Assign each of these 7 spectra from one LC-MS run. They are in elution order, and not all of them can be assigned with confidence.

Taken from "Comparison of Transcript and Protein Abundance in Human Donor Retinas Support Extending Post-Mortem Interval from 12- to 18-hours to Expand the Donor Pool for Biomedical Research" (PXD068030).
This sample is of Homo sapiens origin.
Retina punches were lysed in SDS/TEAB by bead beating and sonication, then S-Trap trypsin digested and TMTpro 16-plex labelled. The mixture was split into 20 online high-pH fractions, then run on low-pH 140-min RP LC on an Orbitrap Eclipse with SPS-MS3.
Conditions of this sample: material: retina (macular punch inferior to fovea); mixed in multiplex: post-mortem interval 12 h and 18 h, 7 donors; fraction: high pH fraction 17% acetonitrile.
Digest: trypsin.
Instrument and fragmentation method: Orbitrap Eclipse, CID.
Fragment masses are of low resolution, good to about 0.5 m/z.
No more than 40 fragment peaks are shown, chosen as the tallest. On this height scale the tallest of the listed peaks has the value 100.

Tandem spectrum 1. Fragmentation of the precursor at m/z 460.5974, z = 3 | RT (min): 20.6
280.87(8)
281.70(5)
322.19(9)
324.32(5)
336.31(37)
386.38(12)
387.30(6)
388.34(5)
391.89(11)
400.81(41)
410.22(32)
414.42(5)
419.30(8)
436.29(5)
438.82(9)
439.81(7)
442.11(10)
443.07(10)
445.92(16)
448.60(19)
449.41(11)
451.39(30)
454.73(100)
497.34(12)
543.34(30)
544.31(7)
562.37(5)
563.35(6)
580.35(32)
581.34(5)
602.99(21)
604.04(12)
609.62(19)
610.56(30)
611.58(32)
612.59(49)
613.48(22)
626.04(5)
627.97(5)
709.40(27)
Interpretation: RMVQEREK(+304.21) (very likely)
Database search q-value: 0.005
Protein match: Aldehyde dehydrogenase family 3 member A2 (ALDH3A2, P51648)
Taxon: Homo sapiens
Peak labels: 391.89 is b6-H2O++ | 400.81 is b6++ | 451.39 is y1 | 454.73 is prec-H2O+++ | 497.34 is y5++ or b4-H2O | 562.37 is y2-H2O | 563.35 is y2-NH3 | 580.35 is y2 | 581.34 is y2 M+1 | 612.59 is y7++

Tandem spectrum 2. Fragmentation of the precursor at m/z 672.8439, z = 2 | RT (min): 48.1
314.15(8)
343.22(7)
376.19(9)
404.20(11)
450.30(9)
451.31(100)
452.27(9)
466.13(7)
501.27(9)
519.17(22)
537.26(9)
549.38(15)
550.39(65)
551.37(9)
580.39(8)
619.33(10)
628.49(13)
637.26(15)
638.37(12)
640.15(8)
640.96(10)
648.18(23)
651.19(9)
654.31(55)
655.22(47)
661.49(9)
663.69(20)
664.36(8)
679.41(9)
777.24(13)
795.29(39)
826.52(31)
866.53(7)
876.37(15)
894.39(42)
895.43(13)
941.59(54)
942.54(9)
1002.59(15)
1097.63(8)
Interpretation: SC(+57.02)GVDFEVK(+304.21) (near certain)
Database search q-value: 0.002
Protein match: S-arrestin (SAG, P10523)
Taxon: Homo sapiens
Peak labels: 376.19 is a4 | 404.20 is b4 | 451.31 is y1 | 452.27 is y1 M+1 | 501.27 is b5-H2O | 519.17 is b5 | 549.38 is y7++ | 550.39 is y2 | 551.37 is y2 M+1 | 648.18 is b6-H2O | 661.49 is y3-H2O | 663.69 is prec-H2O++ | 679.41 is y3 | 777.24 is b7-H2O | 795.29 is b7 | 826.52 is y4 | 876.37 is b8-H2O | 894.39 is b8 | 895.43 is b8 M+1 | 941.59 is y5 | 942.54 is y5 M+1 | 1097.63 is y7

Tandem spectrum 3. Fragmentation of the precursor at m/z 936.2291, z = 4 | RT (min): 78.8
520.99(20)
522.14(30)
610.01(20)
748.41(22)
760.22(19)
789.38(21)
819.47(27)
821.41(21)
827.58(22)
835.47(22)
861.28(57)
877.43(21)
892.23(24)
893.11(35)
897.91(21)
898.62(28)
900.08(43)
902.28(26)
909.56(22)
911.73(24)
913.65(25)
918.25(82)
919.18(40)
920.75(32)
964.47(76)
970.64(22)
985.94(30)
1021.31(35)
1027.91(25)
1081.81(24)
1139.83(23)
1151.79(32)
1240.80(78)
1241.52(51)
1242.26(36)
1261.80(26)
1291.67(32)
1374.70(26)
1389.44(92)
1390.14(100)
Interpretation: (+304.21)-QDTVSEPVTPASLAALQSDVQPVGHDYVEEVR selected as M+1 (toss-up); alternatively (+304.21)-QDTVSEPVTPASLAALQ(+0.98)SDVQPVGHDYVEEVR (long shot)
Either deamidation, or the instrument picked a heavier isotope.
Peak labels for the leading candidate: 748.41 is b4 | 827.58 is y23+++ | 835.47 is b5 | 861.28 is y24+++ | 909.56 is y7 | 964.47 is b6 | 985.94 is y17++ | 1021.31 is y18++ | 1240.80 is y23++ | 1261.80 is b9 | 1389.44 is y26++

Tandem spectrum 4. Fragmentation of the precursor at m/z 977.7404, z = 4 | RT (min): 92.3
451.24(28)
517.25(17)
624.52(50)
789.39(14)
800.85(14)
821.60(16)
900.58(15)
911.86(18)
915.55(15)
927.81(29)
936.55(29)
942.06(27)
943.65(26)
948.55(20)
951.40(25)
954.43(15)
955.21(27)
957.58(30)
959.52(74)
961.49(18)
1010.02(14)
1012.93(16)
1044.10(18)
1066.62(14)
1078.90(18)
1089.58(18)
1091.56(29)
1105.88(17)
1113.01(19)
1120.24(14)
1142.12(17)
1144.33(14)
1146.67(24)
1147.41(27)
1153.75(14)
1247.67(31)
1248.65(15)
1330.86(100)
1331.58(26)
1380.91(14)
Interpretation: (+304.21)-ASDPNMLLTPQEEDDPEGDTEVDVIAEQLK(+304.21) selected as M+1 (toss-up)
Peak labels: 451.24 is y1 | 624.52 is b9++ | 789.39 is b5 | 821.60 is y4 | 1146.67 is b8 | 1153.75 is y18++ | 1247.67 is b9 | 1248.65 is b9 M+1 | 1330.86 is y21++

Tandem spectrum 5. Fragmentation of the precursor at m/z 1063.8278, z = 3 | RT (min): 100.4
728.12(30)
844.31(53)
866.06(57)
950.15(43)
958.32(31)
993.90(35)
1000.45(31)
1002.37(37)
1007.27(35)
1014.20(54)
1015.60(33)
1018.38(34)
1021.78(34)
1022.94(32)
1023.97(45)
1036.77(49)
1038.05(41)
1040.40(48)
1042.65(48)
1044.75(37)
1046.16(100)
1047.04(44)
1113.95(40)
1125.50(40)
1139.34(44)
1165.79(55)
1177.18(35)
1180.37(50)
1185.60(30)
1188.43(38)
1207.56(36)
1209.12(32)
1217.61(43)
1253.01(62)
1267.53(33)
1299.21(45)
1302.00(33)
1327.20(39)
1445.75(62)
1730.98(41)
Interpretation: (+304.21)-MYENFVEEVDAVDN(+0.98)GISQWAEGEPR (toss-up)
Peak labels: 728.12 is b3 | 844.31 is y7 | 866.06 is b12++ | 1217.61 is b7 | 1302.00 is b20++ | 1445.75 is b9 | 1730.98 is b12

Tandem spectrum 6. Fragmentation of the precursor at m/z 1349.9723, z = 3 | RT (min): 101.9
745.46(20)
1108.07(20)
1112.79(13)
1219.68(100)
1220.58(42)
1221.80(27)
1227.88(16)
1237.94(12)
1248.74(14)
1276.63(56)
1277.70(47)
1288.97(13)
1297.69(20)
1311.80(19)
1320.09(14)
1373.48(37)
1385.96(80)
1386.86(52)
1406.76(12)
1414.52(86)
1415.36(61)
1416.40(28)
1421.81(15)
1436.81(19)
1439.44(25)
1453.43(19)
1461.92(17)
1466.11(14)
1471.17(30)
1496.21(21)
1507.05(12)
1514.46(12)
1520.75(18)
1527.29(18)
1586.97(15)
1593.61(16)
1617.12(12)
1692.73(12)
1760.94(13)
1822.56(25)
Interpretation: (+304.21)-EESLEDVLGPPPDNDDVVNDFDIEDEVVEVENR selected as M+2 (toss-up); alternatively (+304.21)-EESLEDVLGPPPDNDDVVNDFDIEDEVVEVEN(+0.98)R selected as M+1 (long shot)
Either deamidation, or the instrument picked a heavier isotope.
Peak labels for the leading candidate: 745.46 is y6 | 1219.68 is b8 | 1220.58 is b8 M+1 | 1227.88 is b20++ | 1248.74 is a9 | 1276.63 is b9 | 1277.70 is b9 M+1 | 1288.97 is y22++ | 1373.48 is b10 | 1385.96 is y24++ | 1414.52 is y25++ | 1461.92 is y26-H2O++

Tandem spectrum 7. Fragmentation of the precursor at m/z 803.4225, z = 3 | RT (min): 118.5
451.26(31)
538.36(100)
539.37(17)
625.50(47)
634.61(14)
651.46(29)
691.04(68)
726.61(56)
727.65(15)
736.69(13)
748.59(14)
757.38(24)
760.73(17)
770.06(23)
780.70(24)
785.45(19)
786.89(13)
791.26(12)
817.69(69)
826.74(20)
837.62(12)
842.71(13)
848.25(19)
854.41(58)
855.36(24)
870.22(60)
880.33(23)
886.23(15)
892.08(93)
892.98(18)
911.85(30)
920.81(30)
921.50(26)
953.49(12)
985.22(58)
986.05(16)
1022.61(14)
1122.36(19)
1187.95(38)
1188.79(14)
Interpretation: (+304.21)-YSVWIGGSILASLSTFQQM(+15.99) (toss-up)
Peak labels: 625.50 is b9-H2O++ | 634.61 is b9++ | 691.04 is b10++ | 726.61 is b11++ | 757.38 is y6 | 770.06 is b12++ | 817.69 is b13-H2O++ | 826.74 is b13++ | 870.22 is b14++ or y7 | 920.81 is b15++ | 953.49 is b5 | 985.22 is b16-H2O++ | 1122.36 is b18++